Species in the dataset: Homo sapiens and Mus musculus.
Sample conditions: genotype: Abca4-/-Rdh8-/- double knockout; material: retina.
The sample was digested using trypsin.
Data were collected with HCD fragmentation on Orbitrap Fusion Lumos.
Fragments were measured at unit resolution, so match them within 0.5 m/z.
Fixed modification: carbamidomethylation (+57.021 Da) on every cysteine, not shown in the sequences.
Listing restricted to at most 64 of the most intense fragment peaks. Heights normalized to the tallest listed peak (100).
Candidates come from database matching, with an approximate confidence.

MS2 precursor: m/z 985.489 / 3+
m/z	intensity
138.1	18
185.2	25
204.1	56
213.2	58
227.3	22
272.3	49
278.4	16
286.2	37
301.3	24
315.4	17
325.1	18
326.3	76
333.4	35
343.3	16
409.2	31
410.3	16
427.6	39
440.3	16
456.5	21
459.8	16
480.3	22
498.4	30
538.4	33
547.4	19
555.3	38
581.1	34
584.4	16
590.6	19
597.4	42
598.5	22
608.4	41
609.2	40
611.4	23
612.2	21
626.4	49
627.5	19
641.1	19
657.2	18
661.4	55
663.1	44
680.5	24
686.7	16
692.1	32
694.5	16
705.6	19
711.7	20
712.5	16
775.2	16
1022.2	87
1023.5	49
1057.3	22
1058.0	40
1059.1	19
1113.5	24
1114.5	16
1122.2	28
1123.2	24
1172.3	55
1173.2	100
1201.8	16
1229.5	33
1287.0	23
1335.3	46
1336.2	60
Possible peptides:
  GDIPDLTQAPSSLM[Oxidation]ETLEQHLNTLEGK at M+1 65%
  GDIPDLTQAPSSLM[Oxidation]ETLEQ[Deamidated]HLNTLEGK 10%
  GDIPDLTQAPSSLM[Oxidation]ETLEQHLN[Deamidated]TLEGK 5%
Precursor neutral mass: 2953.445 Da (M+1 peak)
Explained peaks, assuming the first: 204.1 is y2; 286.2 is b3; 333.4 is y3; 456.5 is y8²⁺ or b9²⁺; 480.3 is b5-H2O; 498.4 is b5; 547.4 is y5; 611.4 is b6; 661.4 is y6; 692.1 is y12²⁺; 694.5 is b7-H2O; 705.6 is y19³⁺; 712.5 is b7; 1022.2 is y18²⁺ or b19²⁺; 1172.3 is y21²⁺